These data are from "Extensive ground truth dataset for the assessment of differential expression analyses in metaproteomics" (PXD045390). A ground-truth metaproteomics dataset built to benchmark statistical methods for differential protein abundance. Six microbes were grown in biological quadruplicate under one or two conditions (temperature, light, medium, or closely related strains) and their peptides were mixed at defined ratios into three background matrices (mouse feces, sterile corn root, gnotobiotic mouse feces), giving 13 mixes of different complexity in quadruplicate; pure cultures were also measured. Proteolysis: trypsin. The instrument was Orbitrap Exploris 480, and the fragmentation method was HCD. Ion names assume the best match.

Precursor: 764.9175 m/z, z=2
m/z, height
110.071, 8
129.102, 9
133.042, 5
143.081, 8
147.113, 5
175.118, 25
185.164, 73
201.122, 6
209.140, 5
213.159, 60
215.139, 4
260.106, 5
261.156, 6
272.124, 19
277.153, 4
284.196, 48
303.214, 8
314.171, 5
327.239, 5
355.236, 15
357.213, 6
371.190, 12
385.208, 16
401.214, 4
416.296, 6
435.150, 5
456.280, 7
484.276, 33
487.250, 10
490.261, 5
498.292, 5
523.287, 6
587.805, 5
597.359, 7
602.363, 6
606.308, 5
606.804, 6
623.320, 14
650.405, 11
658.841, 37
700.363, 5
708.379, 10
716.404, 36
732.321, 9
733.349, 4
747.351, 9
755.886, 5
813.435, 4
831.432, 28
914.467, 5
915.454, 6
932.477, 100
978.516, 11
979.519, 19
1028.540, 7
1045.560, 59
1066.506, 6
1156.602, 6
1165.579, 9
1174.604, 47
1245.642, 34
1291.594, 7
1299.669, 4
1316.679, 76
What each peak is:
m/z 175.118: y1
m/z 303.214: y2
m/z 416.296: y3
m/z 602.363: y5
m/z 716.404: y6
m/z 831.432: y7
m/z 932.477: y8
m/z 1045.560: y9
m/z 523.287: y9++
m/z 1174.604: y10
m/z 587.805: y10++
m/z 1245.642: y11
m/z 623.320: y11++
m/z 1316.679: y12
m/z 658.841: y12++
m/z 708.379: y13++
m/z 213.159: b2
m/z 284.196: b3
m/z 355.236: b4
m/z 484.276: b5
m/z 597.359: b6
m/z 813.435: b8
m/z 914.467: y8-H2O
m/z 915.454: y8-NH3
m/z 1028.540: y9-NH3
m/z 1156.602: y10-H2O
m/z 185.164: a2
m/z 327.239: a4
m/z 456.280: a5
m/z 143.081: int. AA
m/z 215.139: int. IT
m/z 272.124: int. AAE
m/z 314.171: int. AEI
m/z 371.190: int. VAAE
m/z 385.208: int. AAEI
Best hit: IVAAEITDNGEIKR
Certainty: 99%
Modifications: none
Molecular formula: C65H113N19O23
Theoretical neutral mass: 1527.8257 Da
Error: -3.4 ppm
Intensity explained: 81%
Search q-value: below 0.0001
Measured neutral mass: 1527.820 Da